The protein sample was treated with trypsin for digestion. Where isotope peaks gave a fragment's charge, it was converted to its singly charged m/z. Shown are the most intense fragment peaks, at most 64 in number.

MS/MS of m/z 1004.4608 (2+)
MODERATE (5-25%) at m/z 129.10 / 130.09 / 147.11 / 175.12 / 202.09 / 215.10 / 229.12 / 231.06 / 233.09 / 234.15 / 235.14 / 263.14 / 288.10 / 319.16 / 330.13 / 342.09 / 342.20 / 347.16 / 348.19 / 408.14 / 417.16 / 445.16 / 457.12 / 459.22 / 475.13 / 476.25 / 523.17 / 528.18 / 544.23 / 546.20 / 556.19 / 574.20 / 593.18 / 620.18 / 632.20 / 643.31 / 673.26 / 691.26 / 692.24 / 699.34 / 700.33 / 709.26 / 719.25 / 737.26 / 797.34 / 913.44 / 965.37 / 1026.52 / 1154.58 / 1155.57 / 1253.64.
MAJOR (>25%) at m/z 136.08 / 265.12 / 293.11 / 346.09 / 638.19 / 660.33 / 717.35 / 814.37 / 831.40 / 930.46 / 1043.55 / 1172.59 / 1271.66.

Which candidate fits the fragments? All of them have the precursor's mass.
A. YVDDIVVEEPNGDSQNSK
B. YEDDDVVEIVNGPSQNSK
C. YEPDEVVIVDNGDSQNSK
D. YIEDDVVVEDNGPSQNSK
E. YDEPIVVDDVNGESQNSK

B, YEDDDVVEIVNGPSQNSK. Ion matches (b and y): 5 for A, 17 for B, 5 for C, 7 for D and 6 for E.

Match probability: 0.99
What each peak is: {"y1-18": 129.10, "y1-17": 130.09, "imm Y": 136.08, "y1": 147.11, "int(DV)": 215.10, "int(VE)": 229.12, "int(DD)": 231.06, "y2": 234.15, "a2": 265.12, "b2": 293.11, "int(DDV)": 330.13, "int(VEI)": 342.20, "int(DDD)": 346.09, "y3": 348.19, "b3": 408.14, "int(DDDV)": 445.16, "y4-17": 459.22, "int(EDDD)": 475.13, "y4": 476.25, "b4": 523.17, "b5-18": 620.18, "b5": 638.19, "y6-17": 643.31, "y6": 660.33, "y7-18": 699.34, "y7-17": 700.33, "a6": 709.26, "y7": 717.35, "b6-18": 719.25, "b6": 737.26, "y8-17": 814.37, "y8": 831.40, "y9-17": 913.44, "y9": 930.46, "b8": 965.37, "y10-17": 1026.52, "y10": 1043.55, "y11-18": 1154.58, "y11-17": 1155.57, "y11": 1172.59, "y12-18": 1253.64, "y12": 1271.66}